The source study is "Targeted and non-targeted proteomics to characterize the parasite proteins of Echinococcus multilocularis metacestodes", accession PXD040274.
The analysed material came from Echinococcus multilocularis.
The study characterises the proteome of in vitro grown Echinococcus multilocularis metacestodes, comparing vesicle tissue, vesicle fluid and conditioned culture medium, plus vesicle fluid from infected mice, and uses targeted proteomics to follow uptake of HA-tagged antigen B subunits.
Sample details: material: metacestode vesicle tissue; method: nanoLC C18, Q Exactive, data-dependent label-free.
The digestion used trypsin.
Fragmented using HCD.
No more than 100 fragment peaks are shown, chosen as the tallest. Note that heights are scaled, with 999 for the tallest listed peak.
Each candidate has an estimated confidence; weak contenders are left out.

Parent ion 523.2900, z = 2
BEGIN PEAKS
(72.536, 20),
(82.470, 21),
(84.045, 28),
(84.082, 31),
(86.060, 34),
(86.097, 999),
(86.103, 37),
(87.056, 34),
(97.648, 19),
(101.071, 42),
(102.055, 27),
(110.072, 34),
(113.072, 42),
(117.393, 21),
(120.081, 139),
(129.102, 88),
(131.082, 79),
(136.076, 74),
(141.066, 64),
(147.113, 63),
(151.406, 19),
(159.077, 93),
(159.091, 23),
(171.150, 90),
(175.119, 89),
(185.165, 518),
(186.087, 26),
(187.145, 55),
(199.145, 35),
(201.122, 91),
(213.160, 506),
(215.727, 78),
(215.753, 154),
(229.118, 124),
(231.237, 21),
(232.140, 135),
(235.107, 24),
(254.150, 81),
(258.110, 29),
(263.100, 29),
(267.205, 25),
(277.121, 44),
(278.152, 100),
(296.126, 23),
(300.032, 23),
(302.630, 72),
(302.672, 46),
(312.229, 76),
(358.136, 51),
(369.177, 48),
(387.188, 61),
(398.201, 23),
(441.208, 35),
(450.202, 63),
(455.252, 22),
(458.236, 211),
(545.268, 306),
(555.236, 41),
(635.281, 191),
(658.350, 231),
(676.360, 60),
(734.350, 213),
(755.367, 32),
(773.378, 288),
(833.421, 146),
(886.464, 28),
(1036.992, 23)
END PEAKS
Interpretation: VLVVGQGDMK
Confidence: high
Mods: none; Share of listed intensity explained: 50%; Bonds covered: 6 of 9; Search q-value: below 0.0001; Source protein: Cat eye syndrome critical region protein 5 (EmuJ_000771600, A0A068YD55); Residues: 135-144; Organism: Echinococcus multilocularis; Measured neutral mass: 1044.565 Da
Fragment annotation: 86.097 [immonium L/I] | 185.165 [a2] | 213.160 [b2] | 734.350 [y7] | 635.281 [y6] | 833.421 [y8] | 278.152 [y2] | 171.150 [internal-VV-CO] | 129.102 [y1-H2O] | 312.229 [b3] | 450.202 [y4] | 147.113 [y1] | 358.136 [internal-GQGD] | 101.071 [immonium Q] | 199.145 [internal-VV] | 84.082 [immonium K-NH3] | 84.045 [immonium Q-NH3] | 186.087 [internal-GQ]
Likely also present: GTIDLSPEGR/2 at m/z 522.77, with 159.077 [b2] | 175.119 [y1] | 232.140 [y2] | 387.188 [b4] | 458.236 [y4] | 545.268 [y5] | 658.350 [y6] | 773.378 [y7] | 886.464 [y8]